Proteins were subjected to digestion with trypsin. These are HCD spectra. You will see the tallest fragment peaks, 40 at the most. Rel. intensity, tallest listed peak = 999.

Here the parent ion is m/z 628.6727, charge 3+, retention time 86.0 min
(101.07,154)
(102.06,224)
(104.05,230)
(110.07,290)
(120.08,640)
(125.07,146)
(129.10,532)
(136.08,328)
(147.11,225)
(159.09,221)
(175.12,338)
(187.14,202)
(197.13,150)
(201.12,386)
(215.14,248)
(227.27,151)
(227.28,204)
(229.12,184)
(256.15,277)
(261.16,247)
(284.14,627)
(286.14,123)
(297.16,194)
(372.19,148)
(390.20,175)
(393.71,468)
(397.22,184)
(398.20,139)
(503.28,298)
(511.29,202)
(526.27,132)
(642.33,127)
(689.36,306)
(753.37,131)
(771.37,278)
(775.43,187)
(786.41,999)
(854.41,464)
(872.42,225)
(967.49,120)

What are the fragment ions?
147.11 is y1 +K; 261.16 is y2 +N; 390.20 is y3 +E; 503.28 is y4 +L; 689.36 is y5 +W; 786.41 is y6 +P; 393.71 is y6²⁺; 398.20 is b4; 511.29 is b5 +L; 642.33 is b6 +M; 771.37 is b7 +E; 872.42 is b8 +T; 129.10 is y1-H2O; 372.19 is y3-H2O; 854.41 is b8-H2O; 967.49 is b9-H2O; 187.14 is internal TL-CO; 197.13 is internal TL-H2O; 215.14 is internal TL; 256.15 is internal PW-CO; 284.14 is internal PW; 297.16 is internal PAQ; 397.22 is internal LPW; 526.27 is internal PWLE; 101.07 is imm Q; 102.06 is imm E; 104.05 is imm M; 159.09 is imm W

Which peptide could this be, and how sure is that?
{"TPAQLMETLLPWLENK": 0.99}

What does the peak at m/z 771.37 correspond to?
m/z 771.37 represents b7, namely the first 7 residues (TPAQLME), charge 1+.

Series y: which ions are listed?
y1, y2, y3, y4, y5 and y6.